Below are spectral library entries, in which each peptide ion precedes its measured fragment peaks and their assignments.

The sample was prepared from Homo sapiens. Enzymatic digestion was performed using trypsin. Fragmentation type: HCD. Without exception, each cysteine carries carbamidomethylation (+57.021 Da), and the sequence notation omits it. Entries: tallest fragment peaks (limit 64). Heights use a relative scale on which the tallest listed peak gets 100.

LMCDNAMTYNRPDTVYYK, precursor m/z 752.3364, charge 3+
104.053,13 [immonium M]  110.072,4
116.017,3  124.112,7
129.103,13 [y1-H2O]  130.087,8 [y1-NH3]
133.043,28 [immonium C(cam)]  136.076,27 [immonium Y]
147.113,17 [y1]  149.075,4
169.134,100  217.137,84 [a2]
219.132,5  245.132,17 [b2]
276.066,12 [int CD]  292.079,5 [int MC]
301.113,4 [int DNA]  310.176,27 [y2]
390.108,11 [int CDN]  405.164,6 [b3]
407.106,4 [int MCD]  461.145,12 [int CDNA]
473.240,18 [y3]  537.766,3
592.185,4  659.827,6 [y10++]
660.333,7 [y10++ isotope]  665.618,4
671.292,5  673.355,10 [y5]
710.348,13 [y11++]  747.338,4
754.342,4  775.869,20 [y12++]
811.388,11 [y13++]  811.891,14 [y13++ isotope]
860.397,3  868.408,18 [y14++]
868.910,23 [y14++ isotope]  877.456,3
885.434,6 [y7]  917.409,3 [y15-NH3++]
917.920,4  925.923,27 [y15++]
931.904,3  996.930,3 [y16-H2O++]
997.432,8 [y16-NH3++]  998.420,4
1005.940,69 [y16++]  1049.561,4
1071.461,13 [y17++]  1074.514,4
1126.434,3  1155.571,4 [y9]
1318.639,4 [y10]  1338.527,4
1339.514,4  1419.692,7 [y11]
1420.691,7 [y11 isotope]  1538.643,5
1551.744,4  1701.705,4
1702.703,5  1703.668,3
Conf.: 0.99

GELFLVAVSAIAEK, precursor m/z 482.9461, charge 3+
111.045,4  120.081,41 [immonium F]
124.040,10  129.103,19 [y1-H2O]
130.087,14 [y1-NH3]  131.082,12
141.066,33  143.118,24 [int VA-CO]
147.113,24 [y1]  157.134,12 [int AI-CO]
159.077,45 [a2]  170.046,3
171.113,14 [int VA]  185.129,11 [int AI]
185.165,15 [int LV-CO]  187.072,38 [b2]
187.108,3 [int VS]  201.088,6 [int AE]
213.161,9 [int LV]  227.141,4
233.165,56 [int LF-CO]  240.135,26
243.135,7 [int EL]  253.142,20
254.151,7  255.134,8
258.146,34 [y2-H2O]  261.160,58 [int LF]
272.161,22 [a3]  276.157,24 [y2]
284.200,6 [int LVA]  287.211,3
300.156,34 [b3]  311.172,10
315.206,4  325.187,11
327.171,3  329.183,7 [y3-H2O]
329.223,7  332.197,7
343.198,10 [int SAIA]  347.193,60 [y3]
359.156,4  360.229,8 [int FLV]
372.193,4  374.244,11 [int LFL]
402.205,7  407.818,4
419.229,7 [a4]  426.239,3
439.408,4  447.225,11 [b4]
460.278,36 [y4]  464.812,3
501.271,8  531.315,34 [y5]
542.300,3 [b5-H2O]  560.310,7 [b5]
600.337,3 [y6-H2O]  618.347,100 [y6]
631.357,4  717.415,23 [y7]
788.454,20 [y8]  888.530,4
Conf.: 0.99